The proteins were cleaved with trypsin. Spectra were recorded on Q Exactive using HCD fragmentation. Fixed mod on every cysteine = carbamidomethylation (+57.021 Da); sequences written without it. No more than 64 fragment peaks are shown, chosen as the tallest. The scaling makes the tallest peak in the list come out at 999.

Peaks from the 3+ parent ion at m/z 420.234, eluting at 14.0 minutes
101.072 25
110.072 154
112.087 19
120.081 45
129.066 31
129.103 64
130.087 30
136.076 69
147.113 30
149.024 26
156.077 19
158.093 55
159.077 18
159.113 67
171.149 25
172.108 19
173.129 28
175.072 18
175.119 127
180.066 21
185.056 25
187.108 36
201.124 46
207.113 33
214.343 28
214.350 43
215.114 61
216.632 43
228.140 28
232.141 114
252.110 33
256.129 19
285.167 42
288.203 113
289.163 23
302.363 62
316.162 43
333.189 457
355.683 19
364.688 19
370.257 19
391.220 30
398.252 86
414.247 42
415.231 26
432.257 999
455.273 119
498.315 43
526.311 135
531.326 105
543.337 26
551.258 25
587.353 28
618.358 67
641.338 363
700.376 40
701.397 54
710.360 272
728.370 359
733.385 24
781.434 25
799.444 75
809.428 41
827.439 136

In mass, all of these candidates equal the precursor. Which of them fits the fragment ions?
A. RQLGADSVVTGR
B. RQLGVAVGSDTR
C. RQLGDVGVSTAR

The peptide is RQLGADSVVTGR (A).

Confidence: 99%
Matched peaks: 175.12 (y_1); 232.14 (y_2); 333.19 (y_3); 432.26 (y_4); 216.63 (y_4^2+); 531.33 (y_5); 618.36 (y_6); 733.39 (y_7); 285.17 (b_2); 398.25 (b_3); 455.27 (b_4); 228.14 (b_4^2+); 526.31 (b_5); 641.34 (b_6); 728.37 (b_7); 364.69 (b_7^2+); 827.44 (b_8); 158.09 (y_1-17); 215.11 (y_2-17); 316.16 (y_3-17); 414.25 (y_4-18); 415.23 (y_4-17); 710.36 (b_7-18); 355.68 (b_7-18^2+); 809.43 (b_8-18); 370.26 (a_3); 498.32 (a_5); 700.38 (a_7); 799.44 (a_8); 129.07 (int(GA)); 159.08 (int(TG)); 159.11 (int(SV-28)); 173.13 (int(VT-28)); 187.11 (int(SV)); 201.12 (int(VT)); 101.07 (Imm-Q); 112.09 (Imm-R-17)